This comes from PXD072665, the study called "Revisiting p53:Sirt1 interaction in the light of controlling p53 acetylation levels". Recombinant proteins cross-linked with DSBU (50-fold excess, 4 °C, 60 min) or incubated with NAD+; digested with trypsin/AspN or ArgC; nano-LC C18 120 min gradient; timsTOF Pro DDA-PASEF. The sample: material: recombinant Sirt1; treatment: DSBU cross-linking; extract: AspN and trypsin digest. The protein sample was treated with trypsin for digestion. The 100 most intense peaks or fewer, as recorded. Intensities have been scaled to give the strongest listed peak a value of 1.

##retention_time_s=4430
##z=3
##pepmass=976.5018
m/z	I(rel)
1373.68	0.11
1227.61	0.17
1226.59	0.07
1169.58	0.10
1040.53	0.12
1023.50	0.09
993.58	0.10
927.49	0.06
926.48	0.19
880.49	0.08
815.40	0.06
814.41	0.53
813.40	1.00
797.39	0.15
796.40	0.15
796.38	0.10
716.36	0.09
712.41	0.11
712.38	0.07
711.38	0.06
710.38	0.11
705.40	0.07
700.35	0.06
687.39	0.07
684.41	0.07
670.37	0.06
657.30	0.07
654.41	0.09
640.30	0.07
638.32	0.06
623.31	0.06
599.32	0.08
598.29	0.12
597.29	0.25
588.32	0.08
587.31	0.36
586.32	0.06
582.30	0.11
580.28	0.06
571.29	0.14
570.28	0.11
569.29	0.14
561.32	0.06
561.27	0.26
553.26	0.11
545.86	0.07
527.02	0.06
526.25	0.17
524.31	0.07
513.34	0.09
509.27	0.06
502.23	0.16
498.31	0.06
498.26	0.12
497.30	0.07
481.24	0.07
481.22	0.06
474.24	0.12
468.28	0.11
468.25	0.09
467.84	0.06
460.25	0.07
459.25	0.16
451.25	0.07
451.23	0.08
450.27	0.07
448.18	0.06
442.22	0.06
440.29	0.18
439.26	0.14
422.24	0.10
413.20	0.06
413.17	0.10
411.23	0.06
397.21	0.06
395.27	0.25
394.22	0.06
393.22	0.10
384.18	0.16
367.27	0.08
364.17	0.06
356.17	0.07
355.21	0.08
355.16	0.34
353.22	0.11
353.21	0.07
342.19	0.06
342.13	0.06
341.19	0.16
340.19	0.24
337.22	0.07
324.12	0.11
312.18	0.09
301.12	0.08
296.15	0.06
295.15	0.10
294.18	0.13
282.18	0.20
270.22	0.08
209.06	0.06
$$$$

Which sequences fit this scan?
ADEPLAIMKPEIVFFGENLPEQFHR, firm, 99%

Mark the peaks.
{"282.18": "internal PLA", "295.15": "y2-NH3", "301.12": "internal GEN", "312.18": "y2", "324.12": "internal DEP-H2O", "340.19": "internal EPL", "342.13": "internal DEP", "355.16": "internal PEQ", "356.17": "internal PEQ isotope", "394.22": "internal VFF", "411.23": "internal EPLA", "413.17": "b4", "413.20": "internal QFH", "439.26": "internal PEIV", "442.22": "y3-NH3", "448.18": "internal FGEN", "451.23": "internal VFFG", "459.25": "y3", "460.25": "y3 isotope", "468.25": "internal LPEQ", "468.28": "internal KPEI", "498.26": "a5", "502.23": "internal PEQF", "526.25": "b5", "569.29": "y4-H2O", "570.28": "y4-NH3", "586.32": "internal PEIVF", "587.31": "y4", "588.32": "y4 isotope", "597.29": "b6", "598.29": "b6 isotope", "654.41": "internal PLAIMK", "710.38": "b7", "711.38": "b7 isotope", "716.36": "y5", "796.38": "y6-NH3", "813.40": "y6", "814.41": "y6 isotope", "815.40": "y6 2nd isotope", "926.48": "y7", "927.49": "y7 isotope", "1023.50": "y8-NH3", "1040.53": "y8", "1169.58": "y9", "1226.59": "y10", "1373.68": "y11"}

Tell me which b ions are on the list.
b4, b5, b6 and b7.